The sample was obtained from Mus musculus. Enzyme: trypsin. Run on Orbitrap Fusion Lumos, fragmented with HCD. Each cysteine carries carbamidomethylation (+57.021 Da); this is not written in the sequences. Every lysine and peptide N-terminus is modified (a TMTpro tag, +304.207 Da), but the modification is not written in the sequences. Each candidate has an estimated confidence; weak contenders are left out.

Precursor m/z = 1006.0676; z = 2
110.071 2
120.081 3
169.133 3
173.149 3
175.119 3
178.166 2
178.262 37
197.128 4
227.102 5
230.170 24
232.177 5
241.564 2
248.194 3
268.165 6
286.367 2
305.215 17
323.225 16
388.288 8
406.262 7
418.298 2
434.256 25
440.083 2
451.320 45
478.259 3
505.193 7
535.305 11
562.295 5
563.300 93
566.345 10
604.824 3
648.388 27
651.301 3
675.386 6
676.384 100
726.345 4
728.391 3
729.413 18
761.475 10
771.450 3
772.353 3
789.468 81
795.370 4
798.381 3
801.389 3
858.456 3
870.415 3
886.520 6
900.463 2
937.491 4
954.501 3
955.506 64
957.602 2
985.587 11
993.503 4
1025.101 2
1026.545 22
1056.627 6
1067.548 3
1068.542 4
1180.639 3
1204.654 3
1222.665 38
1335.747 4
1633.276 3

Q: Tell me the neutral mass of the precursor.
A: Neutral mass = 2 × (m/z − 1.00728) = 2010.121 Da.

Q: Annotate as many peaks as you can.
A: y1 451.320 | y2 566.345 | y3 729.413 | y4 858.456 | y5 955.506 | y6 1026.545 | y8 1222.665 | y9 1335.747 | b1 434.256 | b2 563.300 | b3 676.384 | b4 789.468 | b5 886.520 | b6 985.587 | b7 1056.627 | y5-H2O 937.491 | y8-H2O 1204.654 | b4-H2O 771.450 | a1 406.262 | a2 535.305 | a3 648.388 | a4 761.475 | internal-PV-CO 169.133 | internal-PV 197.128 | internal-PE 227.102 | internal-PVA 268.165 | internal-PEYD 505.193 | intact tag 305.215

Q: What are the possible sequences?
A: EEIIPVAPEYDK [99%]

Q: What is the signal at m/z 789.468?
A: At m/z 789.468 the ion is b4, which denotes the first 4 residues (EEII), charge 1+.

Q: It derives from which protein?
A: Medium-chain specific acyl-CoA dehydrogenase, mitochondrial (Acadm, P45952), residues 58 to 69.

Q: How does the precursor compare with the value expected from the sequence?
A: The m/z calculates to 1006.0658, so the error is +1.8 ppm.

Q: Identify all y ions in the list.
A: y1, y2, y3, y4, y5, y6, y8 and y9.